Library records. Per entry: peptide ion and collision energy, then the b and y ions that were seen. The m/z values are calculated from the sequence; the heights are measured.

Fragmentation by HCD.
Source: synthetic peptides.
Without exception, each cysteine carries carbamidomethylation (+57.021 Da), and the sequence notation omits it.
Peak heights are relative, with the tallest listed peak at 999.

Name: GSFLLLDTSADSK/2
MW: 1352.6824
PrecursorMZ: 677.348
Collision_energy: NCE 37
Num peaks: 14
145.0608 68 b2+
147.1128 250 y1+
234.1448 999 y2+
292.1292 636 b3+
349.1718 659 y3+
405.2133 340 b4+
420.2089 386 y4+
507.2409 454 y5+
518.2973 114 b5+
608.2886 863 y6+
723.3156 749 y7+
836.3996 976 y8+
949.4836 704 y9+
1062.5677 182 y10+

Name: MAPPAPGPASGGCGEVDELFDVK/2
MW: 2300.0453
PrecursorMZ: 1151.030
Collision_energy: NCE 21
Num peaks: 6
246.1812 30 y2+
468.2275 40 b5+
917.4198 110 y18++
1049.9911 999 y21++
1085.5096 10 y22++
1833.8324 40 y18+

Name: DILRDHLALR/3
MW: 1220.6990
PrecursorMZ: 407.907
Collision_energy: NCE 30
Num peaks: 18
175.1190 170 y1+
229.1183 60 b2+
236.6657 40 y4++
288.2030 130 y2+
305.1952 80 y5++
359.2401 639 y3+
362.7086 40 y6++
375.6983 130 b6++
432.2403 60 b7++
440.7592 110 y7++
472.3242 350 y4+
497.3012 999 y8++
498.3035 160 b4+
553.8433 40 y9++
609.3831 60 y5+
613.3304 170 b5+
724.4100 50 y6+
750.3893 240 b6+

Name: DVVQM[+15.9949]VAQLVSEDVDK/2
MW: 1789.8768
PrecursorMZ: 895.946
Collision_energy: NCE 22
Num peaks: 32
147.1128 50 y1+
215.1026 150 b2+
262.1397 170 y2+
314.1711 170 b3+
361.2082 70 y3+
442.2296 100 b4+
476.2351 260 y4+
589.2650 300 b5+
605.2777 100 y5+
675.3345 50 y12++
688.3334 440 b6+
692.3098 999 y6+
739.3638 829 y13++
759.3705 250 b7+
788.8980 789 y14++
791.3781 400 y7+
838.4322 10 y15++
887.4291 440 b8+
904.4622 340 y8+
1000.5132 390 b9+
1032.5208 350 y9+
1099.5817 589 b10+
1103.5579 759 y10+
1186.6136 60 b11+
1202.6263 310 y11+
1315.6562 40 b12+
1349.6617 320 y12+
1430.6832 40 b13+
1477.7203 180 y13+
1529.7516 90 b14+
1576.7887 20 y14+
1644.7786 40 b15+

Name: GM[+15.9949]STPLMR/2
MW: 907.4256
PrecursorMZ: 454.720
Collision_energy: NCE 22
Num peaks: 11
175.1190 60 y1+
205.0641 420 b2+
258.6518 70 y4++
292.0962 90 b3+
306.1594 40 y2+
393.1439 60 b4+
419.2435 40 y3+
426.2093 80 y7++
516.2963 659 y4+
617.3439 190 y5+
704.3760 999 y6+

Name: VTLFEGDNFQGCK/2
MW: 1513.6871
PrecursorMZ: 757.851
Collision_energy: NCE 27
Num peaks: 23
147.1128 80 y1+
201.1234 250 b2+
307.1435 40 y2+
314.2074 130 b3+
364.1649 200 y3+
461.2758 80 b4+
492.2235 100 y4+
527.7166 40 y9++
590.3184 60 b5+
601.2507 130 y10++
639.2919 110 y5+
657.7928 140 y11++
708.3167 20 y12++
753.3348 200 y6+
762.3668 20 b7+
868.3618 190 y7+
925.3832 999 y8+
1023.4782 30 b9+
1054.4258 779 y9+
1151.5367 10 b10+
1201.4943 659 y10+
1314.5784 190 y11+
1415.6260 30 y12+

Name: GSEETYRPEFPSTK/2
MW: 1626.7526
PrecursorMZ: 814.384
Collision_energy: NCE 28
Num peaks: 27
145.0608 60 b2+
147.1128 270 y1+
248.1605 390 y2+
274.1034 40 b3+
335.1925 100 y3+
403.1460 80 b4+
432.2453 999 y4+
504.1936 30 b5+
562.7904 10 y9++
579.3137 300 y5+
598.7646 60 b10++
613.3142 130 y10++
647.2910 70 b11++
677.8355 140 y11++
708.3563 20 y6+
742.3568 150 y12++
785.8728 50 y13++
823.3581 350 b7+
920.4108 10 b8+
961.5101 130 y8+
1049.4534 619 b9+
1124.5735 130 y9+
1196.5219 809 b10+
1225.6212 140 y10+
1354.6637 70 y11+
1380.6067 190 b12+
1481.6543 120 b13+

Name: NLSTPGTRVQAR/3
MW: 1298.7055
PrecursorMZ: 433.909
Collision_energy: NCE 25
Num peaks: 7
228.1343 60 b2+
394.2303 10 y7++
442.7567 170 y8++
493.2805 110 y9++
527.7856 40 b10++
536.7965 999 y10++
593.3386 50 y11++

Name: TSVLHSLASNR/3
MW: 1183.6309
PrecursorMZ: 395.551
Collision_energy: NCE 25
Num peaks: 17
175.1190 40 y1+
189.0870 230 b2+
269.6528 30 b5++
289.1619 10 y2+
313.1689 20 b6++
376.1939 150 y3+
392.7067 729 y7++
447.2310 390 y4+
449.2487 430 y8++
498.7829 599 y9++
538.2984 20 b5+
542.2989 999 y10++
560.3151 210 y5+
625.3304 10 b6+
647.3471 559 y6+
784.4060 200 y7+
897.4901 30 y8+

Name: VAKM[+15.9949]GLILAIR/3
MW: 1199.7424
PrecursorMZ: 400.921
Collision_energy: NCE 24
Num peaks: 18
171.1128 50 b2+
175.1190 80 y1+
236.6657 90 y4++
288.2030 110 y2+
293.2078 30 y5++
308.6780 70 b6++
359.2401 609 y3+
365.2200 30 b7++
446.2432 80 b4+
472.3242 999 y4+
503.2646 30 b5+
515.8257 150 y9++
551.3443 290 y10++
585.4083 290 y5+
616.3487 280 b6+
729.4327 120 b7+
755.5138 40 y7+
902.5492 40 y8+

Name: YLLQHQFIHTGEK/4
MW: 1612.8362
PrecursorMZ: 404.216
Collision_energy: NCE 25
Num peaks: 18
147.1128 105 y1+
277.1547 105 b2+
286.1454 53 y5++
366.1893 105 y9+++
408.8755 53 y10+++
416.2216 53 y7++
434.2245 158 y4+
446.5702 999 y11+++
446.9033 526 b11+++
480.2509 53 y8++
484.2649 631 y12+++
548.7803 605 y9++
571.2834 158 y5+
612.8096 131 y10++
669.3517 105 y11++
669.8513 79 b11++
831.4359 79 y7+
959.4945 53 y8+